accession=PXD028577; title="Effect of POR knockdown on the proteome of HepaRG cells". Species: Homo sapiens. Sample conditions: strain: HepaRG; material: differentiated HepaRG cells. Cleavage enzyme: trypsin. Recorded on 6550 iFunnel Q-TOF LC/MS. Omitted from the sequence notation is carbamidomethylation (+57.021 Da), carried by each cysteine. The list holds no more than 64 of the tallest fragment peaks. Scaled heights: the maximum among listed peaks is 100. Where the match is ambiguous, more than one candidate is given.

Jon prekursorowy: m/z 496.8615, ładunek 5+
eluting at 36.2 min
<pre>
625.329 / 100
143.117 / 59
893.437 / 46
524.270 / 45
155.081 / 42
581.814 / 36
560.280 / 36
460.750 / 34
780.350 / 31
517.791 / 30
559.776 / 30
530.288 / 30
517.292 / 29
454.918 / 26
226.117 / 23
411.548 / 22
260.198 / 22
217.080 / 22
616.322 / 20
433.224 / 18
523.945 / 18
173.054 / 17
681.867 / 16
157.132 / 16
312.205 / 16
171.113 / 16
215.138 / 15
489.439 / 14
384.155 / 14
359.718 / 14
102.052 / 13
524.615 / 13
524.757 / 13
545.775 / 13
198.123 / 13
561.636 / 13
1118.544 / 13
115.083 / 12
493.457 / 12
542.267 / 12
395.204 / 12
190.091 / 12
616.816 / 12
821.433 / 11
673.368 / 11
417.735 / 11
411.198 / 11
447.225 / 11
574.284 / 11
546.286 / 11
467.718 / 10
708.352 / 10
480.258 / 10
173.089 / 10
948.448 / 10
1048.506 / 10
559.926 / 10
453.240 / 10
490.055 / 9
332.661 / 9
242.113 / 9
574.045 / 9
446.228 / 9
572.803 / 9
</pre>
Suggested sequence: AVEHLDDLPGALSELSDLHAHKL [0.90]
Mods: none
Calculated monoisotopic mass: 2479.2707 Da
Error: +0.2 ppm
Explained intensity: 56%
Protein's organism: Bos taurus
Residues whose order the peaks leave open: A1-V2, E3-D7, P9-A11, S16-D17, L18-H21, K22-L23
Explained peaks: 625.33: y11 2+, 143.12: a2, 893.44: b8, 155.08: PG internal, 581.81: y10 2+, 560.28: b11 2+ isotope, 460.75: y8 2+, 780.35: b7, 517.79: y9 2+ isotope, 559.78: b11 2+, 517.29: y9 2+, 454.92: y12 3+, 226.12: PGA internal, 260.20: y2, 217.08: SE internal, 616.32: b12 2+, 681.87: y12 2+, 171.11: b2, 359.72: y6 2+, 1118.54: b11, 493.46: precursor-NH3 5+, 616.82: y11-NH3 2+, 447.23: b8 2+, 572.80: y10-H2O 2+